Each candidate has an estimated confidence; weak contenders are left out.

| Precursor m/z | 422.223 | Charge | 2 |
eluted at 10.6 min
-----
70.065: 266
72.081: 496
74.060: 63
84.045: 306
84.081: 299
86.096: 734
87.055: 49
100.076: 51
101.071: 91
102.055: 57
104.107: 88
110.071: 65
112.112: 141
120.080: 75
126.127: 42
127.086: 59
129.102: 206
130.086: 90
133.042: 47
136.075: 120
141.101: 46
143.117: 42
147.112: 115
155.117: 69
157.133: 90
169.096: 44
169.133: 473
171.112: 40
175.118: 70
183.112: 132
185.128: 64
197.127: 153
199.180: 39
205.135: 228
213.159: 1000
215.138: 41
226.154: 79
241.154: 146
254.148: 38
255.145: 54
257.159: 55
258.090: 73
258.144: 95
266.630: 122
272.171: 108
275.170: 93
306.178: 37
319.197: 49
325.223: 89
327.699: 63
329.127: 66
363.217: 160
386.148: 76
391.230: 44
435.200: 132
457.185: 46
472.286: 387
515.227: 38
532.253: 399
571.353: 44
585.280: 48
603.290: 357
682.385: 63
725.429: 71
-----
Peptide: [Delta:H(2)C(2)]-TIAPC[Carbamidomethyl]QK
Match confidence: medium, 65%
Lower-ranked matches: none of these [very low, 35%]
Neutral mass: 842.431 Da
What each peak is: y1 147.11, y2 275.17, y3 435.20, y4 532.25, y4(2+) 266.63, y5 603.29, b2 241.15, y1-18 129.10, y1-17 130.09, y2-18 257.16, y2-17 258.14, y4-17 515.23, b4-18 391.23, a1 100.08, a2 213.16, int. AP-28 141.10, int. IA-28 157.13, int. AP 169.10, int. IA 185.13, int. PC[Carbamidomethyl] 258.09, int. APC[Carbamidomethyl] 329.13, int. PC[Carbamidomethyl]Q 386.15, int. APC[Carbamidomethyl]Q 457.19, P immonium 70.07, T immonium 74.06, Q-17 immonium 84.05, K-17 immonium 84.08, L/I immonium 86.10, Q immonium 101.07, C(cam) immonium 133.04

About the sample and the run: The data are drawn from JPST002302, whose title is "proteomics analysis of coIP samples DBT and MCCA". The sample was obtained from Mus musculus. The sample: treatment: anti-DBT antibody pull-down. Digestion protease: trypsin. Spectra were recorded on Q Exactive using HCD fragmentation.